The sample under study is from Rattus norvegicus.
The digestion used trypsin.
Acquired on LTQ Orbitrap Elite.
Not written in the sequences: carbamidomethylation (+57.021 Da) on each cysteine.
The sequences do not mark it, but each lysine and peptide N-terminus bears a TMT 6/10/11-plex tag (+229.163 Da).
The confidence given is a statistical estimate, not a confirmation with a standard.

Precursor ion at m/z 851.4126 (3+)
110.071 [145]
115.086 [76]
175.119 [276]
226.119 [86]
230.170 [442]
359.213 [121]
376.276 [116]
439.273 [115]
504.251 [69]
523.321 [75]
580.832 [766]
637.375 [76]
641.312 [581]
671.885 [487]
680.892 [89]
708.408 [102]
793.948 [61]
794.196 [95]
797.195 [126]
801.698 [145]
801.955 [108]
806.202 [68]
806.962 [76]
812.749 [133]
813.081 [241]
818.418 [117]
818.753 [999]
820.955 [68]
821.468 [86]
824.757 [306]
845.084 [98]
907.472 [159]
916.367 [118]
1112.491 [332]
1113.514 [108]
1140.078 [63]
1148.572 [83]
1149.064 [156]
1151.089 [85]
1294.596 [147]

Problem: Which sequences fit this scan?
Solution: ELSKEDLS[Phospho]PVCDHSQNR
Match probability: 99%
Other candidates: n/a

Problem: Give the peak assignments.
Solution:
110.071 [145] [immonium H]
115.086 [76] [?]
175.119 [276] [y1]
226.119 [86] [?]
230.170 [442] [tag ion]
359.213 [121] [b1]
376.276 [116] [?]
439.273 [115] [?]
504.251 [69] [y4]
523.321 [75] [b5++]
580.832 [766] [b6++]
637.375 [76] [b7++]
641.312 [581] [y5]
671.885 [487] [b8-H3PO4++]
680.892 [89] [?]
708.408 [102] [?]
793.948 [61] [?]
794.196 [95] [?]
797.195 [126] [?]
801.698 [145] [?]
801.955 [108] [?]
806.202 [68] [?]
806.962 [76] [?]
812.749 [133] [?]
813.081 [241] [?]
818.418 [117] [?]
818.753 [999] [precursor-H3PO4+++]
820.955 [68] [?]
821.468 [86] [?]
824.757 [306] [?]
845.084 [98] [?]
907.472 [159] [b12-H3PO4++]
916.367 [118] [y7]
1112.491 [332] [y9]
1113.514 [108] [?]
1140.078 [63] [?]
1148.572 [83] [?]
1149.064 [156] [?]
1151.089 [85] [?]
1294.596 [147] [y11-H3PO4]

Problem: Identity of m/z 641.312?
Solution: m/z 641.312 is labelled y5, which refers to the last 5 residues (HSQNR), charge 1+.

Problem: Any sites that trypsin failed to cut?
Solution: Uncut after K4; total 1.

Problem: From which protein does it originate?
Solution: Tyrosine-protein phosphatase non-receptor type (Ptpn2, A0A8I6AMA6), residues 291 to 307.